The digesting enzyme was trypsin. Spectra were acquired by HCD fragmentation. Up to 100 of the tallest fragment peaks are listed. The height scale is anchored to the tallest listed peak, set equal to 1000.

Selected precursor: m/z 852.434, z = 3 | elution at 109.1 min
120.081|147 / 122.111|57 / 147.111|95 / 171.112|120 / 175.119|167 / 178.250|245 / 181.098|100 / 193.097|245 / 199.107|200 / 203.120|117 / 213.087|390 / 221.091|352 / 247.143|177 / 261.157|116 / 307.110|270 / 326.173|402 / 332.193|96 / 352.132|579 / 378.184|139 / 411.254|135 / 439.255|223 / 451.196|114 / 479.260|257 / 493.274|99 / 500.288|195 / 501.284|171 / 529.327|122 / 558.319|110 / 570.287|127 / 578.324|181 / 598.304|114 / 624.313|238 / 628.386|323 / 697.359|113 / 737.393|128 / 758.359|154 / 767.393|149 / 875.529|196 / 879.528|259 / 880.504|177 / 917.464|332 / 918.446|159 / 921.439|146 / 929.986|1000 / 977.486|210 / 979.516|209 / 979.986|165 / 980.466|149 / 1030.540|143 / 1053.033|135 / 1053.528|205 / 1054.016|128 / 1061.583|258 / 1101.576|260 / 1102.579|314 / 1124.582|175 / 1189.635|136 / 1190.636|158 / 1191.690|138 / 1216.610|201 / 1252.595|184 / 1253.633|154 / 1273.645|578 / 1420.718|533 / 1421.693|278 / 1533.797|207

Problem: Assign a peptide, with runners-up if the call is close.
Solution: GYMVFVPDILFGDAISSDKPIDR (confident, 99%)

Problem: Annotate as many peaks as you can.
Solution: [(120.08, "imm F"), (175.12, "y1"), (193.10, "a2"), (213.09, "internal PD"), (221.09, "b2"), (247.14, "internal VF"), (261.16, "internal LF"), (326.17, "internal PDI"), (352.13, "b3"), (378.18, "internal MVF"), (439.26, "internal PDIL"), (451.20, "b4"), (500.29, "y4"), (628.39, "y5"), (767.39, "y14++"), (917.46, "y8"), (929.99, "y17++"), (979.52, "y18++"), (1030.54, "y9"), (1053.03, "y19++"), (1053.53, "y19++ M+1"), (1101.58, "y10"), (1102.58, "y20++"), (1124.58, "b21-H2O++"), (1216.61, "y11"), (1273.65, "y12"), (1420.72, "y13"), (1533.80, "y14")]

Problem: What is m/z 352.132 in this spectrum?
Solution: Assignment for m/z 352.132: b3, i.e. the first 3 residues (GYM), charge 1+.

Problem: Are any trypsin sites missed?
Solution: None present.